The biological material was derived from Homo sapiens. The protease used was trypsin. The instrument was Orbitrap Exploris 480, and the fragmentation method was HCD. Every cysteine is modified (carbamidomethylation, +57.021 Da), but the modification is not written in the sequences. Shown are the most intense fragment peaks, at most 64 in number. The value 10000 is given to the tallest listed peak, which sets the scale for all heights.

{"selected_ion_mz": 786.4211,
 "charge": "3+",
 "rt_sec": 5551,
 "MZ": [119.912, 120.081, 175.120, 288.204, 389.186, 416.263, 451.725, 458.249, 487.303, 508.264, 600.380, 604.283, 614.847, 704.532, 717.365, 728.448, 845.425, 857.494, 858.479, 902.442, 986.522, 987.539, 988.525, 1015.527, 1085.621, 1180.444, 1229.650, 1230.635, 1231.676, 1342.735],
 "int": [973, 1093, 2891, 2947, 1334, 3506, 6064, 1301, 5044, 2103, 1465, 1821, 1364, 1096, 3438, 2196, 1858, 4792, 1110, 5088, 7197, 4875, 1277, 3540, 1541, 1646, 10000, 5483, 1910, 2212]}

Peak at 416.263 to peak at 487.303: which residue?
The spacing of 71.040 matches alanine (A), whose residue mass is 71.037.

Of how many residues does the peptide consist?
21 amino acid residues.

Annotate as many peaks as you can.
175.120 y1
288.204 y2
389.186 b3
416.263 y3
487.303 y4
600.380 y5
604.283 b5
717.365 b6
728.448 y6
845.425 b7
857.494 y7
902.442 b8
986.522 y8
1015.527 b9
1229.650 y11
1342.735 y12

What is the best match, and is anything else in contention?
M(+15.99)QLSQIQGLIGSVEEQLAQLR - 99%

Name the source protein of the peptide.
Keratin, type I cytoskeletal 16 (KRT16, P08779), residues 370 to 390.

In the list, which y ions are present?
y1, y2, y3, y4, y5, y6, y7, y8, y11 and y12.

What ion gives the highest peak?
The peak at m/z 1229.650 is y11: the last 11 residues (GSVEEQLAQLR), charge 1+.